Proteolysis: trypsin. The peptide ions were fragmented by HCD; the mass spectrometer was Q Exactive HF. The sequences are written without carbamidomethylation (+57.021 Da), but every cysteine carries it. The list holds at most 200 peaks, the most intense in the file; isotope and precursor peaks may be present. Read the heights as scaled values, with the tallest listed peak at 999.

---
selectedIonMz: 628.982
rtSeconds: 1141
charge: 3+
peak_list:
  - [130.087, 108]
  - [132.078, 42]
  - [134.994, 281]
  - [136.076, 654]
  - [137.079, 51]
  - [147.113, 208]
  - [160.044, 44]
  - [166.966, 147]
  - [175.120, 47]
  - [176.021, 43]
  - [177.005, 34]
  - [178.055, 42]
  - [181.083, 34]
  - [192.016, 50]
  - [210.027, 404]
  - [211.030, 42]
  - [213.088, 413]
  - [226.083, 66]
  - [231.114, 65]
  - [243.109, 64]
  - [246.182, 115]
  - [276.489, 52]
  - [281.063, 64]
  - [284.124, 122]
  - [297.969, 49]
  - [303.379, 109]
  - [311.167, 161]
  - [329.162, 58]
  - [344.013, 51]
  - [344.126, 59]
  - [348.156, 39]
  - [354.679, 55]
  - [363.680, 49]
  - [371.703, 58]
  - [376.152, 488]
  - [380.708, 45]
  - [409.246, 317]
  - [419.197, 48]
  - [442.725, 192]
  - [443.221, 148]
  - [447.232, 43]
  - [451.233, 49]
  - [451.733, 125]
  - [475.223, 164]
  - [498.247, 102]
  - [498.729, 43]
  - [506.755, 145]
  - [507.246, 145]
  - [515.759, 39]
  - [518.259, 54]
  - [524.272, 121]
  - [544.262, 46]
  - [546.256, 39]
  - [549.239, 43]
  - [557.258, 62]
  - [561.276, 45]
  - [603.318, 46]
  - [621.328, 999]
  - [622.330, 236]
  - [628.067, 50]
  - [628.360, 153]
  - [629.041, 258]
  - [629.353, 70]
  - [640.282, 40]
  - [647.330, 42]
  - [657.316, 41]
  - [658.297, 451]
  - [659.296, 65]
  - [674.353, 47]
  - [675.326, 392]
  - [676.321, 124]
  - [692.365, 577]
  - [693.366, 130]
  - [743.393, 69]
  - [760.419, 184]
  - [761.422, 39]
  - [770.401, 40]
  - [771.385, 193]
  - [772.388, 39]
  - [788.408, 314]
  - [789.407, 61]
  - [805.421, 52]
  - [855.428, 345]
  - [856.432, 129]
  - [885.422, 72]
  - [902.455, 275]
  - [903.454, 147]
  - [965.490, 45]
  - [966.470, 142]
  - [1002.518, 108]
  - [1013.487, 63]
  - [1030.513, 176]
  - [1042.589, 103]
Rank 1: QFRENLNQYAPDYVK
Match confidence: 99%
Modifications: none
Chemical formula: C85H125N23O26
Theoretical neutral mass: 1883.9166 Da
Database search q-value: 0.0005
Observed mass: 1883.924 Da
Fragment assignments:
ion	m/z
y1-NH3	130.087
imm. Y	136.076
imm. Y M+1	137.079
y1	147.113
int(PD)	213.088
int(NQ)	243.109
y2	246.182
int(APD)	284.124
y5²⁺	311.167
b5-H2O²⁺	329.162
int(PDY)	376.152
y3	409.246
b7-H2O²⁺	442.725
b7-NH3²⁺	443.221
b7²⁺	451.733
int(PDYV)	475.223
b8-H2O²⁺	506.755
y4-NH3	507.246
b8²⁺	515.759
y4	524.272
b4	561.276
y5-H2O	603.318
y5	621.328
y5 M+1	622.330
a5	647.330
b5-H2O	657.316
b5-NH3	658.297
b5-NH3 M+1	659.296
y6-H2O	674.353
b5	675.326
y6	692.365
y6 M+1	693.366
a6	760.419
a6 M+1	761.422
b6-H2O	770.401
b6-NH3	771.385
b6-NH3 M+1	772.388
b6	788.408
b6 M+1	789.407
y7	855.428
y7 M+1	856.432
b7-NH3	885.422
b7	902.455
b7 M+1	903.454
y8-NH3	966.470
a8	1002.518
b8-NH3	1013.487
b8	1030.513